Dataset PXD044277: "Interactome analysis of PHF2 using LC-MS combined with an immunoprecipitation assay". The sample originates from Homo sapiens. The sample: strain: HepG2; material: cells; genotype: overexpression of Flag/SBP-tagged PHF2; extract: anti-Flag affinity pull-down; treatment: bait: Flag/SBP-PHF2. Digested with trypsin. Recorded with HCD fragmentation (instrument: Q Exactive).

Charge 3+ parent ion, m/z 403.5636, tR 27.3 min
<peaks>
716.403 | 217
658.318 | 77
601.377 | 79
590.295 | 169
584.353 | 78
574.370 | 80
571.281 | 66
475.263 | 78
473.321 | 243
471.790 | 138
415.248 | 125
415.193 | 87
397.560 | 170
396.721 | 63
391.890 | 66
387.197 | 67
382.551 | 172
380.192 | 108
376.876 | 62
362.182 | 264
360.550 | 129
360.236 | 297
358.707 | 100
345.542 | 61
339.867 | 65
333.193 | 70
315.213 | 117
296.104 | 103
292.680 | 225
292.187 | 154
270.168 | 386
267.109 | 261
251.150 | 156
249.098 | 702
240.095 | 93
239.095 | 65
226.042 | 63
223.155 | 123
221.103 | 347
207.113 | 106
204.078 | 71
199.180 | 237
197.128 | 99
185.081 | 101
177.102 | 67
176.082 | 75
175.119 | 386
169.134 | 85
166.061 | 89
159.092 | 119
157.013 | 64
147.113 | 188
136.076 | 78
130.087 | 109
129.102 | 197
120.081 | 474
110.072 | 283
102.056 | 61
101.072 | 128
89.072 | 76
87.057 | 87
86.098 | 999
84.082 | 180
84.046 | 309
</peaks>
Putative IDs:
1. EHLLDQLK(+57.02)R [probable, 90%]
Monoisotopic mass: 1207.6673 Da
Precursor mass error: +1.4 ppm
Share of listed intensity explained: 55%
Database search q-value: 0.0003
Source protein: Kinesin-like protein KIF11 (KIF11, P52732)
Residues: 945-953
Taxon: Homo sapiens
Neutral mass: 1207.669 Da
Residues the ladder does not order: none
Assigned peaks: 84.05 = immonium E-18, 86.10 = immonium L/I, 101.07 = immonium Q, 102.06 = a(1), 110.07 = immonium H, 175.12 = y(1), 223.16 = internal HL-28, 249.10 = b(2)-18, 251.15 = internal HL, 267.11 = b(2), 292.68 = y(4)-17^2+, 358.71 = y(5)^2+, 360.24 = y(2), 360.55 = y(8)^3+, 362.18 = b(3)-18, 380.19 = b(3), 397.56 = precursor-18^3+, 415.25 = y(6)^2+, 471.79 = y(7)^2+, 473.32 = y(3), 475.26 = b(4)-18, 584.35 = y(4)-17, 590.30 = b(5)-18, 601.38 = y(4), 716.40 = y(5)